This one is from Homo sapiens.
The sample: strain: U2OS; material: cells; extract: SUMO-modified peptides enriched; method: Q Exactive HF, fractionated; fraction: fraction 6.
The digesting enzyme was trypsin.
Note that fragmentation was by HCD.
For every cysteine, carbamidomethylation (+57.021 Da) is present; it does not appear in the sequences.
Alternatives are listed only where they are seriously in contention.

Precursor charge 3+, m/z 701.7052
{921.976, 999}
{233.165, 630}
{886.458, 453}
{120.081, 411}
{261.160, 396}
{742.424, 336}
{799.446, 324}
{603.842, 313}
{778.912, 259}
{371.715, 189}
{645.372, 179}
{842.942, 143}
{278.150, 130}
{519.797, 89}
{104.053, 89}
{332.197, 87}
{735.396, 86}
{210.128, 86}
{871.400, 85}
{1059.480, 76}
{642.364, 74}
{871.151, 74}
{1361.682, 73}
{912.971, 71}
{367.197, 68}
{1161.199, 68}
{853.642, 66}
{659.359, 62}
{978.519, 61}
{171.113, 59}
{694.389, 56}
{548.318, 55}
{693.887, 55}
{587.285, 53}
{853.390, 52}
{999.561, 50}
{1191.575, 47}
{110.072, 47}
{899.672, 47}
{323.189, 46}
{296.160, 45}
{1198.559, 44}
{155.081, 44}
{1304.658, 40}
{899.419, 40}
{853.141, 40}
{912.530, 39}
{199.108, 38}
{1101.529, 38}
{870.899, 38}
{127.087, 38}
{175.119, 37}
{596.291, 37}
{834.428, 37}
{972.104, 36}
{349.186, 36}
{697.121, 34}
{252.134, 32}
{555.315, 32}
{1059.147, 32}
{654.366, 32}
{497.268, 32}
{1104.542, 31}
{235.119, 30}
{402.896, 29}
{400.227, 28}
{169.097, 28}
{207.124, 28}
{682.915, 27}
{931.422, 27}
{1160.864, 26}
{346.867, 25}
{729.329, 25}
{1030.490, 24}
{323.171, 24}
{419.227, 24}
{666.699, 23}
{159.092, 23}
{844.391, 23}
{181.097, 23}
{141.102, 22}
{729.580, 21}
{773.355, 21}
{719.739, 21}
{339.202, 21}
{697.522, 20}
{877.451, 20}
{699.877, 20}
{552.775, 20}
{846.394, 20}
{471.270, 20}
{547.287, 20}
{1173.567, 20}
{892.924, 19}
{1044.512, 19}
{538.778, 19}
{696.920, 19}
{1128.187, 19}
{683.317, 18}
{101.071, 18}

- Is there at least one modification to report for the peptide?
  None to report.

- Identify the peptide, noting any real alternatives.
  FLASQSADRGASLGPPPYLR
How sure: very strong
Other possibilities: none

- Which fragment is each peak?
  101.071: immonium Q | 120.081: immonium F | 127.087: internal-GP-28 | 155.081: internal-GP | 171.113: internal-LG | 175.119: y1 | 233.165: a2 | 252.134: internal-GPP | 261.160: b2 | 323.189: y5^2 | 332.197: b3 | 349.186: internal-GPPP | 371.715: y6^2 | 400.227: y7^2 | 419.227: b4 | 547.287: b5 | 548.318: y4 | 552.775: b11^2 | 587.285: b12-18^2 | 596.291: b12^2 | 642.364: y12^2 | 645.372: y5 | 699.877: y13^2 | 735.396: y14^2 | 742.424: y6 | 778.912: y15^2 | 799.446: y7 | 834.428: y16-17^2 | 842.942: y16^2 | 877.451: y17-18^2 | 886.458: y17^2 | 912.530: y8 | 912.971: y18-18^2 | 921.976: y18^2 | 978.519: y19^2 | 999.561: y9 | 1104.542: b11 | 1173.567: b12-18 | 1191.575: b12 | 1304.658: b13 | 1361.682: b14

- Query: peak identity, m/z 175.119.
  mz=175.119; ion=y1; description=the last residue (R), charge 1+